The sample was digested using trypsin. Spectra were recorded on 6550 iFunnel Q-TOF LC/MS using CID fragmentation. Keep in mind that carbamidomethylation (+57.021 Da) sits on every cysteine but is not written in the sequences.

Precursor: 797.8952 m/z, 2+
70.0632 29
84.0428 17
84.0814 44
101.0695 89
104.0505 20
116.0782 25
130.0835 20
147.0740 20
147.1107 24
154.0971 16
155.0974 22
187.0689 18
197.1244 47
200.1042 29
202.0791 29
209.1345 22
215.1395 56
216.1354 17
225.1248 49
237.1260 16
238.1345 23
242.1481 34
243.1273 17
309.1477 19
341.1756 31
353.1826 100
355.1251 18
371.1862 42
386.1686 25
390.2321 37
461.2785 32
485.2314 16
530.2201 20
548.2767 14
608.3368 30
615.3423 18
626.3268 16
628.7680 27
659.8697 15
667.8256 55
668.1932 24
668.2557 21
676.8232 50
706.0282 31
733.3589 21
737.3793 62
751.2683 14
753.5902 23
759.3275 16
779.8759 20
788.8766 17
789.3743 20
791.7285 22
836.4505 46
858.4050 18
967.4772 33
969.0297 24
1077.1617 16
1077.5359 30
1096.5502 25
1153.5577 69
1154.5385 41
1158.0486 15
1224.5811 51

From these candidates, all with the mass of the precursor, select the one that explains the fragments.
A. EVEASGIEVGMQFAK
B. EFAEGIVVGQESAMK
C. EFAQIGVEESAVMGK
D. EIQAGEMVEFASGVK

D fits best.

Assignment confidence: very strong, 99%
Ion assignments:
- y1, 147.11
- y4, 390.23
- y5, 461.28
- y6, 608.34
- y7, 737.38
- y8, 836.45
- y9, 967.48
- y10, 1096.55
- y11, 1153.56
- y12, 1224.58
- y13++, 676.82
- y14++, 733.36
- b3, 371.19
- b7, 759.33
- b8, 858.41
- y1-NH3, 130.08
- y13-H2O++, 667.83
- b2-H2O, 225.12
- b3-H2O, 353.18
- a2, 215.14
- prec-H2O++, 788.88
- prec-NH3++, 789.37
- int GE, 187.07
- int IQ, 242.15
- immonium E-H2O, 84.04
- immonium K-NH3, 84.08
- immonium Q, 101.07
- immonium M, 104.05